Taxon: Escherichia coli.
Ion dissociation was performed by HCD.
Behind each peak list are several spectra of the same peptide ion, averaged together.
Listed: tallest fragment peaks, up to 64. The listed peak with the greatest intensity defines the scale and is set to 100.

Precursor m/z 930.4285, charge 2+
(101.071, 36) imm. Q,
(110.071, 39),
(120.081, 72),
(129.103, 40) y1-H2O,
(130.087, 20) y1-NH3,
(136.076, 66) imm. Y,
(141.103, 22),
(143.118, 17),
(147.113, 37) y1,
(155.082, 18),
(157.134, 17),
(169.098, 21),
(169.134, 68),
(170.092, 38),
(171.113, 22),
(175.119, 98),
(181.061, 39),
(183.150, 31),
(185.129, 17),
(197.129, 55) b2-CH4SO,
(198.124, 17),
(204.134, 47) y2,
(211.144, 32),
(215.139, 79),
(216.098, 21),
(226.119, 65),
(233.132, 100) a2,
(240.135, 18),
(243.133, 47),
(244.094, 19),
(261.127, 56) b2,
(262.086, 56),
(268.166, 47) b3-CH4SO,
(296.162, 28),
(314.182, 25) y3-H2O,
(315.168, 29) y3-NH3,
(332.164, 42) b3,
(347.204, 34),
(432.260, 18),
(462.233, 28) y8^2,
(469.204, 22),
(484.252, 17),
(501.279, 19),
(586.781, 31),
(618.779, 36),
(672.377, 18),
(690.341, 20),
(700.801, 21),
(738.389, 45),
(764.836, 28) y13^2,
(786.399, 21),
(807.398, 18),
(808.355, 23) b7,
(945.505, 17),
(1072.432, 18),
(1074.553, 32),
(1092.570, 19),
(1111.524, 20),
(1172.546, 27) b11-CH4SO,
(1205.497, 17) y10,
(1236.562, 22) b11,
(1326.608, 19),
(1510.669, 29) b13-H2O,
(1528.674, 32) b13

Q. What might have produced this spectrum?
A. M(ox)IAPILDEIADEYQGK + a potassium ion in place of a proton (+37.956 Da) (site open) - 99%

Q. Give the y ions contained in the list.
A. y1, y2, y8, y10 and y13.

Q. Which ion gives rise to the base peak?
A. Identity of m/z 233.132: a2 - the first 2 residues (MI), charge 1+, minus CO.

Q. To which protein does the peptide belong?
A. Thioredoxin 1 (trxA, P0AA25), residues 38 to 53.